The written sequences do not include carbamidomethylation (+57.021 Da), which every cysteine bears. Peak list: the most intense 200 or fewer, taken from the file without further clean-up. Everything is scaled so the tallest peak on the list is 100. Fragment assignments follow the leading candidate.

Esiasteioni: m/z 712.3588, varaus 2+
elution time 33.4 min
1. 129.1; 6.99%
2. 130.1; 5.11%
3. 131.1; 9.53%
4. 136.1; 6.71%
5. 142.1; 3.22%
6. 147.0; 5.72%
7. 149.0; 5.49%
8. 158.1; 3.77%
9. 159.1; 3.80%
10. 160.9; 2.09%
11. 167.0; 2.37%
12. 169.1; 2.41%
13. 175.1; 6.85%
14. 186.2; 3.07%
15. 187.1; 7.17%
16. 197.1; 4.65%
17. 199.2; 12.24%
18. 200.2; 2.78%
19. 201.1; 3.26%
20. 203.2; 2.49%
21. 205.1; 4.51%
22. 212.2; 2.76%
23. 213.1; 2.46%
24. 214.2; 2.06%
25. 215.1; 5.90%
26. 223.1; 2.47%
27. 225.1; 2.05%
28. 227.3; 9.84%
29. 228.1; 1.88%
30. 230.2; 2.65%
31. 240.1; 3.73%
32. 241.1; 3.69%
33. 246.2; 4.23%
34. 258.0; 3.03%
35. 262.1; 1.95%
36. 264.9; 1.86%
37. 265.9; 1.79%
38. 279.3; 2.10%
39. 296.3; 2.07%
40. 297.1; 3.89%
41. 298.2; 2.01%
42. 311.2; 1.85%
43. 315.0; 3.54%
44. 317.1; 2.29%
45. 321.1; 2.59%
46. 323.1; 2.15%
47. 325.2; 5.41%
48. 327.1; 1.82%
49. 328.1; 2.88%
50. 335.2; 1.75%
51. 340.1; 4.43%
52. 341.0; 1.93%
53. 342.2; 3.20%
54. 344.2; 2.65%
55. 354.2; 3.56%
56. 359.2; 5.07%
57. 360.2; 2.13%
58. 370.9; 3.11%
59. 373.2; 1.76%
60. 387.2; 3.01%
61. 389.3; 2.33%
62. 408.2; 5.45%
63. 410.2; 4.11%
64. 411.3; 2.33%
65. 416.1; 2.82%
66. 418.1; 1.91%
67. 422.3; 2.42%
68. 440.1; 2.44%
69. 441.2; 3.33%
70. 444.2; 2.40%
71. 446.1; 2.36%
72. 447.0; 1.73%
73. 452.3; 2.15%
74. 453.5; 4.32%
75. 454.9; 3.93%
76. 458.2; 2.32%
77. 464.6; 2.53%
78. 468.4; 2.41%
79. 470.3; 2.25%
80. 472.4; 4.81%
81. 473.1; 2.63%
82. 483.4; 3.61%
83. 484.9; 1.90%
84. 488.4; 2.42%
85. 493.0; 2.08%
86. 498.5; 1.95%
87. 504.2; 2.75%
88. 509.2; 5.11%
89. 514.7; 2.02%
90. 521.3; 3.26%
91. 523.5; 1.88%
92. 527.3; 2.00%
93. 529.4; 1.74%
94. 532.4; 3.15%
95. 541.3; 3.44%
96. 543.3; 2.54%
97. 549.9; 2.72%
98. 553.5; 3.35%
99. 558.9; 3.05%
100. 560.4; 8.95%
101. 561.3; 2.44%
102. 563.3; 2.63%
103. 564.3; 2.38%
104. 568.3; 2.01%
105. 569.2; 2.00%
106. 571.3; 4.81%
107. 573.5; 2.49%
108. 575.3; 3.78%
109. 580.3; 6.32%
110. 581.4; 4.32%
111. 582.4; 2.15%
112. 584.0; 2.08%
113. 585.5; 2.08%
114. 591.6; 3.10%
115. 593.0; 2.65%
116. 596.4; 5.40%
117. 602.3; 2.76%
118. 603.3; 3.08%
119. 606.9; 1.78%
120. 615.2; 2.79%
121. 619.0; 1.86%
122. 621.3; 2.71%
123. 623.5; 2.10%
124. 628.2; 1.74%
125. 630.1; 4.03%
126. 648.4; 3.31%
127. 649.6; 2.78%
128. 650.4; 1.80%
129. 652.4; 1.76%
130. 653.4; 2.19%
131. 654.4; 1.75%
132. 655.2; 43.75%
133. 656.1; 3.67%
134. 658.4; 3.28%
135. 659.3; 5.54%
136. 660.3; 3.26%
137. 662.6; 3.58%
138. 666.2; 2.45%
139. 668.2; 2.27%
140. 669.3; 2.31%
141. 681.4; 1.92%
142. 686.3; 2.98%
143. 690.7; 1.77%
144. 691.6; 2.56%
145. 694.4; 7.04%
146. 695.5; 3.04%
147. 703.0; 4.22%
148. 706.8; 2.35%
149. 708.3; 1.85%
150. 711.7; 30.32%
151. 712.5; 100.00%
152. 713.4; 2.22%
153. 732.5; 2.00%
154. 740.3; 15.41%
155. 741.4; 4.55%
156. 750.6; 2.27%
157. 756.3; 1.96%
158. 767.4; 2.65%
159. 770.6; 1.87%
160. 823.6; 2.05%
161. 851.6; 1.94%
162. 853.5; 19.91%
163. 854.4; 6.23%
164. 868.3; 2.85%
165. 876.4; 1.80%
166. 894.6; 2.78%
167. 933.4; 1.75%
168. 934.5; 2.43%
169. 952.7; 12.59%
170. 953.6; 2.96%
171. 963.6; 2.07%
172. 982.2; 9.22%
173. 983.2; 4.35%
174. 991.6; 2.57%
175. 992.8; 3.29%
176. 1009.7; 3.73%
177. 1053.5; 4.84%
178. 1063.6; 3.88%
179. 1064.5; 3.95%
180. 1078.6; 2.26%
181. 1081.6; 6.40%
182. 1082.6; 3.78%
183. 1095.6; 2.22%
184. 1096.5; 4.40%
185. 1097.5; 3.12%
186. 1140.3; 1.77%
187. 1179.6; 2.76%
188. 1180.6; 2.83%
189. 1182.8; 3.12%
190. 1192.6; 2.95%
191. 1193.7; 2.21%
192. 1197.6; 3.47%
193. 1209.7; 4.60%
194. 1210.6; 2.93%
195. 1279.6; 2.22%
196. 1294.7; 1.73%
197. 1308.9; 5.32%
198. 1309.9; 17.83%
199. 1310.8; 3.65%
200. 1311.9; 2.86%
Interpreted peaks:
- y1 +K, 147.0
- y3 +SS, 321.1
- y4 +S, 408.2
- y5 +T, 509.2
- y6 +A, 580.3
- y7 +C, 740.3
- y8 +L, 853.5
- y10 +EV, 1081.6
- y11 +Q, 1209.7
- b2 +LT, 215.1
- b4 +QE, 472.4
- b5 +V, 571.3
- y1-H2O, 129.1
- y6-NH3, 563.3
- y9-H2O, 934.5
- y10-H2O, 1063.6
- y10-NH3, 1064.5
- b2-H2O, 197.1
- b3-H2O, 325.2
- a2, 187.1
- a5, 543.3
- y7+i, 741.4
- y8+i, 854.4
- y10+i, 1082.6
- y11+i, 1210.6
Top hit: LTQEVLCATSSSK (99%)
Modifications: only the fixed ones; Elemental formula: C58H102N16O23S; Theoretical neutral mass: 1422.7024 Da; Error: +0.4 ppm; Bond coverage: 10 of 12; Source protein: Uncharacterized protein (Tb04.29M18.620, Q583J5); Protein's organism: Trypanosoma brucei; Precursor neutral mass: 1422.703 Da; Residues whose order the peaks leave open: L1-T2

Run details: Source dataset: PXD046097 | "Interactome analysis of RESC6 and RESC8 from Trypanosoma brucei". Taxonomy: Trypanosoma brucei. Conditions of this sample: strain: procyclic form 29-13; material: mitochondrial extract; extract: streptavidin pulldown of biotinylated proteins; genotype: RESC6-TurboID, RESC14 RNAi. The digesting enzyme was trypsin. Note that the data were acquired on Orbitrap Fusion Lumos with HCD fragmentation. Fragment masses are of low resolution, good to about 0.5 m/z.